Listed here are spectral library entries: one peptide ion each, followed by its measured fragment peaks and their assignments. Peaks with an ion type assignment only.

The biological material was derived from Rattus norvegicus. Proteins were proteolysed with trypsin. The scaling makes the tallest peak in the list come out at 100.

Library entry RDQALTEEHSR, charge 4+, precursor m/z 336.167
#1 "101.071","11" [imm. Q]
#2 "102.055","20" [imm. E]
#3 "110.071","100" [imm. H]
#4 "112.087","19" [imm. R-NH3]
#5 "158.092","10" [y1-NH3]
#6 "175.118","51" [y1]
#7 "200.108","9" [y3(2+)]
#8 "203.102","29" [internal TE-CO]
#9 "213.086","13" [internal TE-H2O]
#10 "231.097","14" [internal TE]
#11 "255.107","10" [b2-NH3]
#12 "262.150","32" [y2]
#13 "272.134","65" [b2]
#14 "320.147","11" [y5-H2O(2+)]
#15 "372.197","14" [a3]
#16 "379.673","17" [y6(2+)]
#17 "383.166","14" [b3-NH3]
#18 "399.209","30" [y3]
#19 "400.192","46" [b3]
#20 "443.235","27" [a4]
#21 "454.204","13" [b4-NH3]
#22 "471.231","24" [b4]
#23 "528.251","41" [y4]
#24 "657.292","21" [y5]
#25 "758.339","16" [y6]
Probability: 0.99

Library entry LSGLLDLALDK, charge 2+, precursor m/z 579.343
#1 "129.102","100" [y1-H2O]
#2 "130.086","34" [y1-NH3]
#3 "147.112","55" [y1]
#4 "173.128","91" [a2]
#5 "183.113","39" [b2-H2O]
#6 "201.123","82" [b2]
#7 "240.134","73" [b3-H2O]
#8 "258.144","66" [b3]
#9 "262.139","49" [y2]
#10 "300.155","40" [internal DLA]
#11 "375.223","39" [y3]
#12 "446.260","45" [y4]
#13 "559.344","36" [y5]
#14 "674.371","44" [y6]
#15 "787.455","38" [y7]
#16 "1044.594","29" [y10]
Probability: 0.99